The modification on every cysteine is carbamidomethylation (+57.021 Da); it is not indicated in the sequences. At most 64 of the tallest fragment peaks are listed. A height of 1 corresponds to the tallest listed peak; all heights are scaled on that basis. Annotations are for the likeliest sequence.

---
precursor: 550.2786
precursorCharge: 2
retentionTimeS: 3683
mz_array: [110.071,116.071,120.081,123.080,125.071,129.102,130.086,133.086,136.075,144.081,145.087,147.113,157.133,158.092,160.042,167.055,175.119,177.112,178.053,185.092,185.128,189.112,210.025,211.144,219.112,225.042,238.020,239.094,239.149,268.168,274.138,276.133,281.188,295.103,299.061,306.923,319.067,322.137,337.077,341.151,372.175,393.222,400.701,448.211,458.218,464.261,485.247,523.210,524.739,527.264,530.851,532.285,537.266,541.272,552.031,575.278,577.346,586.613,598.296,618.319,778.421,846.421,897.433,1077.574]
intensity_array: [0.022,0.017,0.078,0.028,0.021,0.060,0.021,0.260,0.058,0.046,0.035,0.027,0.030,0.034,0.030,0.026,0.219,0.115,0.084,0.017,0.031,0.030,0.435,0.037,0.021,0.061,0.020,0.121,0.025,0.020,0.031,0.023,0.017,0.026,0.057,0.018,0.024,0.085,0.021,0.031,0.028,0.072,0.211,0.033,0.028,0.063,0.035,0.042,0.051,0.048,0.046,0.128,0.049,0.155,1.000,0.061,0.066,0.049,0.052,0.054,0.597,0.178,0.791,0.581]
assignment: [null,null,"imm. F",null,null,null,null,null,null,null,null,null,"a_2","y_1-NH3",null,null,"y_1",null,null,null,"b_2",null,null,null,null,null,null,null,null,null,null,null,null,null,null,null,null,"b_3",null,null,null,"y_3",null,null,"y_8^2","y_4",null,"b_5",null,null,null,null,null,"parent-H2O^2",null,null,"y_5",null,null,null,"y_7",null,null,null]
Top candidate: LADSNIAAFR, carrying a sodium ion in place of a proton (+21.982 Da) at an undetermined site [90%]
Protein match: Uncharacterized protein (CHLRE_09g405500v5, A0A2K3DF70); Species: Chlamydomonas reinhardtii; Measured neutral mass: 1098.543 Da

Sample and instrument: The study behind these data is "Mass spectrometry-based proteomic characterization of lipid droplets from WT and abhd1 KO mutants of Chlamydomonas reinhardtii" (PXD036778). Derived from Chlamydomonas reinhardtii. Experimental condition: material: isolated lipid droplets; treatment: nitrogen starvation; genotype: abhd1-2 knockout. Digestion enzyme: trypsin. Instrument for these spectra: Q Exactive HF.